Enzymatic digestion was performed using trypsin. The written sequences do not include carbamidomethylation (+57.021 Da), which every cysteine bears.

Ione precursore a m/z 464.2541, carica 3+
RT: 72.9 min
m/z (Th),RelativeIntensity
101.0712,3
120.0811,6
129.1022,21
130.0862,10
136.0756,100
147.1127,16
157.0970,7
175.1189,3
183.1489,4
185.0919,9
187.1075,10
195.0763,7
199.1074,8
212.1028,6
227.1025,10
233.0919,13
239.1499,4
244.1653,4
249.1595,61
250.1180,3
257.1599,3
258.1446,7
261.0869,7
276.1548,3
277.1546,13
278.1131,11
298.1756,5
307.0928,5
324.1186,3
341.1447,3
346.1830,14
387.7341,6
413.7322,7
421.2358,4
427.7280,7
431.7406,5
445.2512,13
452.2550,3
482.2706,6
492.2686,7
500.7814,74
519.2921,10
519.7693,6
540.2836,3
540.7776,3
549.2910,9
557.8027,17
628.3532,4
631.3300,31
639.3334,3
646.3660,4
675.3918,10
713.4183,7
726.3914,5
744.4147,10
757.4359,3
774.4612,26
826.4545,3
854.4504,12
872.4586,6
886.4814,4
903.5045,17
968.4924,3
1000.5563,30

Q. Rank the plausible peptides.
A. LYNPEVRPFQK [confident]

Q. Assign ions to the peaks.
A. 147.1127: y1, 519.2921: y4, 675.3918: y5, 774.4612: y6, 387.7341: y6(2+), 903.5045: y7, 452.2550: y7(2+), 1000.5563: y8, 500.7814: y8(2+), 557.8027: y9(2+), 639.3334: y10(2+), 277.1546: b2, 872.4586: b7, 129.1022: y1-H2O, 130.0862: y1-NH3, 257.1599: y2-H2O, 258.1446: y2-NH3, 757.4359: y6-NH3, 886.4814: y7-NH3, 492.2686: y8-NH3(2+), 549.2910: y9-NH3(2+), 854.4504: b7-H2O, 427.7280: b7-H2O(2+), 249.1595: a2, 199.1074: int. PE-CO, 212.1028: int. NP, 227.1025: int. PE, 250.1180: int. YN-CO, 278.1131: int. YN, 341.1447: int. NPE, 482.2706: int. PEVR, 726.3914: int. PEVRPF, 101.0712: imm. Q, 120.0811: imm. F, 136.0756: imm. Y

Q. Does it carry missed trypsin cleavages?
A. None present.

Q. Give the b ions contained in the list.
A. b2 and b7.

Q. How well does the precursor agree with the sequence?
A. Calculation gives m/z 464.2541, hence an error of 0.0 ppm.